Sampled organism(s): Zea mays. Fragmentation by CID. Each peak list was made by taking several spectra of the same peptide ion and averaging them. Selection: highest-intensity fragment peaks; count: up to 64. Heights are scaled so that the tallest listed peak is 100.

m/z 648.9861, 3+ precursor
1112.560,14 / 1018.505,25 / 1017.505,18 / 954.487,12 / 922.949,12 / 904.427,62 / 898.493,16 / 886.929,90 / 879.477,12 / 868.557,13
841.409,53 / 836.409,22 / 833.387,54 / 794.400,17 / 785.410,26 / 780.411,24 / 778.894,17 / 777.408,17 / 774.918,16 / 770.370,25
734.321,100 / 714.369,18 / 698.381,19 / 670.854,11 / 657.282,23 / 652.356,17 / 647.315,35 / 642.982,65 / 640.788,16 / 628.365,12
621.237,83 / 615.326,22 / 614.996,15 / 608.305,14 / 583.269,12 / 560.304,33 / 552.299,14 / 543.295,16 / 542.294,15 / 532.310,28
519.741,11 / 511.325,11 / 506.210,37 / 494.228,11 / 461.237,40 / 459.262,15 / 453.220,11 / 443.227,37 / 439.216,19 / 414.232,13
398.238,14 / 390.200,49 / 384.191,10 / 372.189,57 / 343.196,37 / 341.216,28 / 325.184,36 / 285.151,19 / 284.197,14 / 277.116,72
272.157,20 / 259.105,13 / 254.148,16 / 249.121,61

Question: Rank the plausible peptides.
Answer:
  TATDESGKEFVDIIYEK [very high, 99%]

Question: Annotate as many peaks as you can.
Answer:
* 886.93 = y15²⁺
* 642.98 = parent-H2O³⁺
* 770.37 = y13-NH3²⁺
* 780.41 = y6
* 836.41 = y14²⁺
* 439.22 = y3
* 714.37 = y12²⁺
* 778.89 = y13²⁺
* 640.79 = b12²⁺
* 552.30 = y4
* 583.27 = b11²⁺
* 879.48 = y7
* 670.85 = y11²⁺

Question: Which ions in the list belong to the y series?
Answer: y3, y4, y6, y7, y11, y12, y13, y14 and y15.

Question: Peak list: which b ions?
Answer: b11 and b12.